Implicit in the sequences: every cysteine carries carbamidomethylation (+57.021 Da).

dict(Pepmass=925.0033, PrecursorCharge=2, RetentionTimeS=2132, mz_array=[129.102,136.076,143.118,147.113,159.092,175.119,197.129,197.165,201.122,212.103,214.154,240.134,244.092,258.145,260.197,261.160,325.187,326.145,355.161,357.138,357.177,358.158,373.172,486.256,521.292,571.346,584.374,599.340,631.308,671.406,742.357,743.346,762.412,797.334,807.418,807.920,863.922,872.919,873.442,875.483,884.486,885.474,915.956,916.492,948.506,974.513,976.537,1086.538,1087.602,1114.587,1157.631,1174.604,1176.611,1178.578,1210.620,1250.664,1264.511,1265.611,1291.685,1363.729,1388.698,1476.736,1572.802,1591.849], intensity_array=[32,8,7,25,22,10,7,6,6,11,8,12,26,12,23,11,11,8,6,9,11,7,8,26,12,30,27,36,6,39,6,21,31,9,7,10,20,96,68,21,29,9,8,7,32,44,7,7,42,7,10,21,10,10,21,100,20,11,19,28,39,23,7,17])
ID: KEDLIYLTSDSPNILK
Estimated probability: 0.99
Modified residues: none; Molecular formula: C83H137N19O28; Mass error: +2.2 ppm; Backbone bonds with an ion: 12 of 15; Protein: tRNA methyltransferase 10 homolog A (TRMT10A, Q8TBZ6); Taxon: Homo sapiens; Observed mass: 1847.992 Da; Residues the ladder does not order: K1-E2, S9-D10, P12-N13
Peak labels:
147.113: y1
260.197: y2
584.374: y5
671.406: y6
974.513: y9
1087.602: y10
1250.664: y11
1363.729: y12
1591.849: y14
258.145: b2
373.172: b3
486.256: b4
599.340: b5
762.412: b6
875.483: b7
976.537: b8
1178.578: b10
1265.611: b11
1476.736: b13
129.102: y1-18
240.134: b2-18
355.161: b3-18
1572.802: b14-17
571.346: a5
916.492: precursor-17^2
212.103: internal PN
325.187: internal PNI
358.158: internal EDL
136.076: immonium Y

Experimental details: The sample comes from Homo sapiens. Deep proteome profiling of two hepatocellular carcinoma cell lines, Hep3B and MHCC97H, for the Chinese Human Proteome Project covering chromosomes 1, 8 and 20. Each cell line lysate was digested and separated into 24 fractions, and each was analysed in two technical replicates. Recorded for this sample: run type: fraction series; strain: MHCC97H; material: cells; health: hepatocellular carcinoma; method: Q Exactive, data-dependent LC-MS/MS; fraction: fraction 6. Frag. method: HCD.